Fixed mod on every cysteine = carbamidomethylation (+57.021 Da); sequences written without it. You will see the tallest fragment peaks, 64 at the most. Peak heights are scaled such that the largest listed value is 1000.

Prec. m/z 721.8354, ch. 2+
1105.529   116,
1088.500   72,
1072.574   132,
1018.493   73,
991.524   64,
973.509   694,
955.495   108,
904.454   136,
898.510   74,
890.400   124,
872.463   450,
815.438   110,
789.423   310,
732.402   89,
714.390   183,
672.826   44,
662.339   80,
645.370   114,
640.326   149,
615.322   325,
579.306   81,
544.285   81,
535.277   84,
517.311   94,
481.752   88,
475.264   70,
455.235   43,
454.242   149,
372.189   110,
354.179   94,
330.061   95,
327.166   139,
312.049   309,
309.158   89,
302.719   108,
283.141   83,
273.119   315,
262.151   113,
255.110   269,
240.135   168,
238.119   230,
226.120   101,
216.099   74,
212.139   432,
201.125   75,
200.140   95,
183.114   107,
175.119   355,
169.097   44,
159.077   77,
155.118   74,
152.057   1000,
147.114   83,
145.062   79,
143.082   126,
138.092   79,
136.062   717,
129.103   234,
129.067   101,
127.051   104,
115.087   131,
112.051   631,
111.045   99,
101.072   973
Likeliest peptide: GSQVTGTVAS(ph)NVSR, high
Matched intensity: 37%
Stretches of unproven order: G1-S2, T5-S10, N11-V12
Peaks accounted for: 175.119 = y1 | 262.151 = y2 | 475.264 = y4 | 145.062 = b2 | 273.119 = b3 | 372.189 = b4 | 544.285 = y5-H3PO4 | 615.322 = y6-H3PO4 | 714.390 = y7-H3PO4 | 815.438 = y8-H3PO4 | 872.463 = y9-H3PO4 | 973.509 = y10-H3PO4 | 1072.574 = y11-H3PO4 | 127.051 = b2-H2O | 255.110 = b3-H2O | 354.179 = b4-H2O | 101.072 = Imm-Q

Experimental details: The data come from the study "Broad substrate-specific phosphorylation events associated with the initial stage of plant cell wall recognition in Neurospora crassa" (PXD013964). The sample analysed here came from Neurospora crassa. Conditions of this sample: strain: FGSC 2489; genotype: wild type; medium: Vogel's salts, pre-grown on 2% sucrose; treatment: D-xylose; dose: 2 mM; time: 2 minute; extract: IMAC phosphopeptide enrichment. The mass spectrometer used for acquisition was Q Exactive.